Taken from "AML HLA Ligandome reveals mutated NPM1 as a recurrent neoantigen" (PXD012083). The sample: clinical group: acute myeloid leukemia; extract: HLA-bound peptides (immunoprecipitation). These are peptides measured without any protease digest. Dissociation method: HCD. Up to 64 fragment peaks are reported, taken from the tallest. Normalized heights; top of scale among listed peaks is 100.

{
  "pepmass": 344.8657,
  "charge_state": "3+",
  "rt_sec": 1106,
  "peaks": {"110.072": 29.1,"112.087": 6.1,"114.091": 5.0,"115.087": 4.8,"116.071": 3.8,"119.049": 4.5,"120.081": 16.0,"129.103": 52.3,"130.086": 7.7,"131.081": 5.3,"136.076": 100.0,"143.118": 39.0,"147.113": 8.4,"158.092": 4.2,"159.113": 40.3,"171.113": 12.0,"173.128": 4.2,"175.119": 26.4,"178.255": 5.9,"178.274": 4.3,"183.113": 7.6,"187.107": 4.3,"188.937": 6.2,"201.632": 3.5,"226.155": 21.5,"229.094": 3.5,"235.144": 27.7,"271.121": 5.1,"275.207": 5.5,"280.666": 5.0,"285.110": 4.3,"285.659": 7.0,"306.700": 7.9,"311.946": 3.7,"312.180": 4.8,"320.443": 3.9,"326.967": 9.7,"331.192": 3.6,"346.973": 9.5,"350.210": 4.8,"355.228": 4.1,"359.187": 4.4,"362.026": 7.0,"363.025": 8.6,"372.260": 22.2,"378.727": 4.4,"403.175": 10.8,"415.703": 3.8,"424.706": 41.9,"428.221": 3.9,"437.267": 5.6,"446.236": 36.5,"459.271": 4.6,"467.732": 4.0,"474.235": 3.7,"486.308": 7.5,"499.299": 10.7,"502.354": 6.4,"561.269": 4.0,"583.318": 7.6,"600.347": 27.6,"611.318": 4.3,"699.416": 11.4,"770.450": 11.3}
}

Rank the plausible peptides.
YVAVNNPKK
P(correct): 99%

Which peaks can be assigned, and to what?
{"129.103": "y1-H2O", "130.086": "y1-NH3", "136.076": "imm. Y", "147.113": "y1", "235.144": "a2", "275.207": "y2", "350.210": "y6^2+", "372.260": "y3", "486.308": "y4", "583.318": "y5-NH3", "600.347": "y5", "699.416": "y6", "770.450": "y7"}

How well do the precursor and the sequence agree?
Against the calculated m/z of 344.8661, the error is -1.1 ppm.

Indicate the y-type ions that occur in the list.
y1, y2, y3, y4, y5, y6 and y7.

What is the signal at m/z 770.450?
The ion observed at m/z 770.450 is y7. It represents the last 7 residues (AVNNPKK), charge 1+.

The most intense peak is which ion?
m/z 136.076 is imm. Y: the immonium ion of tyrosine.